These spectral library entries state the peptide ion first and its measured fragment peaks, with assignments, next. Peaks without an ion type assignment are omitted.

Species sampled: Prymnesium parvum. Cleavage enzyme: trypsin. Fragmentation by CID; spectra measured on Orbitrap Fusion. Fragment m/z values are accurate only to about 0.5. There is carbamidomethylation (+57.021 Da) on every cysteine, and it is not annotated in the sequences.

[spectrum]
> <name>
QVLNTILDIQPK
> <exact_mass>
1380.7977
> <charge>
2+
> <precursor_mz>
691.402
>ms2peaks
- 682.38|100 <p-H2O++>
- 355.26|84 <y3-NH3+>
- 713.42|40 <y6+>
- 600.33|27 <y5+>
- 826.51|22 <y7+>
- 1154.68|19 <y10+>
- 372.16|18 <y3+>
- 485.44|16 <y4+>
- 1041.62|15 <y9+>
- 714.49|15 <y6+ M+1>
- 539.31|15 <b5-NH3+>
- 1155.64|13 <y10+ M+1>
- 1010.61|12 <b9+>
- 652.41|12 <b6-NH3+>
- 927.55|9 <y8+>
- 228.16|8 <b2+>
- 244.16|8 <y2+>
- 993.61|8 <b9-NH3+>
- 354.20|7 <y3-H2O+>
- 765.49|7 <b7-NH3+>
- 1138.62|7 <b10+>
- 356.22|7 <y3-NH3+ M+1>
- 669.38|5 <b6+>
- 341.19|5 <b3+>
- 827.38|4 <y7+ M+1>
Confidence: 0.95

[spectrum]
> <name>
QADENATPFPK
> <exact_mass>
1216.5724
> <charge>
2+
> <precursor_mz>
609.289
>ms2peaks
- 600.32|100 <p-H2O++>
- 488.33|21 <y4+>
- 589.30|17 <y5+>
- 713.31|10 <b7-NH3+>
- 660.35|9 <y6+>
- 244.18|7 <y2+>
- 1018.44|6 <y9+>
- 774.46|4 <y7+>
- 541.15|4 <b5-NH3+>
- 298.18|3 <b3-NH3+>
- 427.18|2 <b4-NH3+>
Confidence: 0.99

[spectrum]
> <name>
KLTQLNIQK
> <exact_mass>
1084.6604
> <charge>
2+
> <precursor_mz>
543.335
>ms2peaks
- 844.51|100 <y7+>
- 534.35|88 <p-H2O++>
- 957.65|78 <y8+>
- 939.60|46 <b8+>
- 811.55|32 <b7+>
- 502.38|23 <y4+>
- 242.19|23 <b2+>
- 615.41|21 <y5+>
- 698.44|19 <b6+>
- 743.46|16 <y6+>
- 258.20|12 <y2-NH3+>
- 584.43|12 <b5+>
- 275.24|11 <y2+>
- 388.35|11 <y3+>
- 922.54|11 <b8-NH3+>
- 326.19|10 <b3-NH3+>
- 343.25|10 <b3+>
- 940.52|9 <b8+ M+1>
- 681.48|9 <b6-NH3+>
- 257.13|9 <y2-H2O+>
- 225.15|8 <b2-NH3+>
- 826.49|8 <y7-H2O+>
- 454.30|5 <b4-NH3+>
- 567.36|5 <b5-NH3+>
- 224.20|4 <b2-H2O+>
- 921.58|4 <b8-H2O+>
Confidence: 0.99

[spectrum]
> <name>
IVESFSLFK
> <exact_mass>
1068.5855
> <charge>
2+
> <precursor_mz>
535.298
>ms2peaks
- 857.51|100 <y7+>
- 213.16|28 <b2+>
- 185.15|21 <a2+>
- 728.46|14 <y6+>
- 956.51|5 <y8+>
- 342.20|5 <b3+>
- 526.30|5 <p-H2O++>
- 641.41|5 <y5+>
- 429.20|4 <b4+>
- 494.27|4 <y4+>
- 294.15|3 <y2+>
- 839.38|2 <y7-H2O+>
- 576.35|1 <b5+>
Confidence: 0.99